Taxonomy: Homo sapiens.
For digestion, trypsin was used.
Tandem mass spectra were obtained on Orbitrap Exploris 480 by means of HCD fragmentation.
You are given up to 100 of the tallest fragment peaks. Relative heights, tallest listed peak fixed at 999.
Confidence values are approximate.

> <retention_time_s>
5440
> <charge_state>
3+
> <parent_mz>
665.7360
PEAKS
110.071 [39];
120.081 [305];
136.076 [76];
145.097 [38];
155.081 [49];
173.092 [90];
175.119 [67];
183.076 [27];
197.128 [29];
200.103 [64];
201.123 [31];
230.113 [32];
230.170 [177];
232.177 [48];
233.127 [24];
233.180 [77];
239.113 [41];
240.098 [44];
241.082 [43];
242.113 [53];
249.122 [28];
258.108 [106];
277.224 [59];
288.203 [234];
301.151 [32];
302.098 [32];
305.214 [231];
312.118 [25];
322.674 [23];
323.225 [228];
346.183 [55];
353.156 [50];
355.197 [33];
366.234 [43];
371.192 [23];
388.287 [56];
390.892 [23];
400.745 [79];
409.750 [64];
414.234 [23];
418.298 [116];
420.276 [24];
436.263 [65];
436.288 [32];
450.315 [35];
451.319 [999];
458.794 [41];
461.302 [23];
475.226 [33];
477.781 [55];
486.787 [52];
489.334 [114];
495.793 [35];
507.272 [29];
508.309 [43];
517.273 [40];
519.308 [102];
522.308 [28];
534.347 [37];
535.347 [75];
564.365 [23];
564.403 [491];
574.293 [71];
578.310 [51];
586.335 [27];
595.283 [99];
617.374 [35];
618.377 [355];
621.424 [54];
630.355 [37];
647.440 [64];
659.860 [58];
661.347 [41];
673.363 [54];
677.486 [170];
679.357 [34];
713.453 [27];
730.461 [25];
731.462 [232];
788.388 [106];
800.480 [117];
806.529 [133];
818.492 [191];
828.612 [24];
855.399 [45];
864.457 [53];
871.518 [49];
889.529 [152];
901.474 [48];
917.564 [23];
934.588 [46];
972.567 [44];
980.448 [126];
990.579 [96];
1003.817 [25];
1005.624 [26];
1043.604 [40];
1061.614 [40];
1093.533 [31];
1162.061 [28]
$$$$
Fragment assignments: 451.319 is y(1) +K[TMTpro] | 564.403 is y(2) +I | 677.486 is y(3) +I | 806.529 is y(4) +E | 934.588 is y(5) +Q | 1005.624 is y(6) +A | 418.298 is b(1) +[TMTpro]-I | 489.334 is b(2) +A | 618.377 is b(3) +E | 731.462 is b(4) +L | 818.492 is b(5) +S | 889.529 is b(6) +A | 990.579 is b(7) +T | 1061.614 is b(8) +A | 917.564 is y(5)-NH3 | 458.794 is y(5)-H2O 2+ | 713.453 is b(4)-H2O | 800.480 is b(5)-H2O | 871.518 is b(6)-H2O | 972.567 is b(7)-H2O | 1043.604 is b(8)-H2O | 145.097 is internal-AT-CO | 155.081 is internal-AT-H2O | 173.092 is internal-AT | 200.103 is internal-AQ | 201.123 is internal-LS | 230.113 is internal-QE-CO | 240.098 is internal-QE-H2O | 258.108 is internal-QE | 301.151 is internal-TAQ | 371.192 is internal-QEI | 305.214 is whole tag
Peptide matches:
- [TMTpro]-IAELSATAQEIIK[TMTpro], 99%
Mods: a TMTpro tag on the N-terminus and a TMTpro tag on K13
Elemental formula: C77[13C]14H157N17[15N]4O27
Intensity explained: 52%
Cleavages seen: 12 of 12
Observed mass: 1994.186 Da
Residues the ladder does not order: none